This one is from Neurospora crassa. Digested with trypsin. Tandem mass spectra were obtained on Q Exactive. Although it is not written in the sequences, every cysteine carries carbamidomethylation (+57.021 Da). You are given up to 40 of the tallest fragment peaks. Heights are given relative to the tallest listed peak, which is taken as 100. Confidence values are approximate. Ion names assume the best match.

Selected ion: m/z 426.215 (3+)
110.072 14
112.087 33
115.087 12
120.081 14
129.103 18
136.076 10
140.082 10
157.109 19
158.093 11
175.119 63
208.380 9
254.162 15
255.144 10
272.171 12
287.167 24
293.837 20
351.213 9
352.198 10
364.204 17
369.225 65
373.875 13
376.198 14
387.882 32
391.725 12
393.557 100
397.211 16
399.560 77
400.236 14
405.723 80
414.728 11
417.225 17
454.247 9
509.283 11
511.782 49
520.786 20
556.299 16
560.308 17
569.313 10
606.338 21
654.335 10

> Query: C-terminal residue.
Arginine, symbol R.

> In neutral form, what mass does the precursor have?
1275.623 Da, found by subtracting 1.00728 from the m/z and multiplying the difference by 3.

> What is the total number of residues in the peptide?
The peptide has 10 residues.

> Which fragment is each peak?
R-NH3 immonium (112.087), Y immonium (136.076), y1-H2O (157.109), y1-NH3 (158.093), y1 (175.119), b2 (254.162), y2-NH3 (255.144), y2 (272.171), b4 2+ (287.167), y3-H2O (351.213), y3-NH3 (352.198), b6 2+ (364.204), y3 (369.225), precursor-H3PO4 3+ (393.557), b7-H3PO4 2+ (405.723), b3 (417.225), b8-H3PO4 2+ (454.247), y5-H3PO4 (509.283), y9-H3PO4 2+ (511.782), b4-NH3 (556.299), y6-H3PO4 (606.338)

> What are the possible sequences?
RPYRPGT[+79.9663]PPR
Estimated confidence: 99%
Competing matches: none close

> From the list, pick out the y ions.
y1, y2 and y3.

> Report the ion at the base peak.
m/z 393.557 is due to precursor-H3PO4 3+, that is, the whole peptide after loss of phosphoric acid.

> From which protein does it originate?
Cytochrome b561 domain-containing protein (NCU15832, U9W8S9), residues 412 to 421.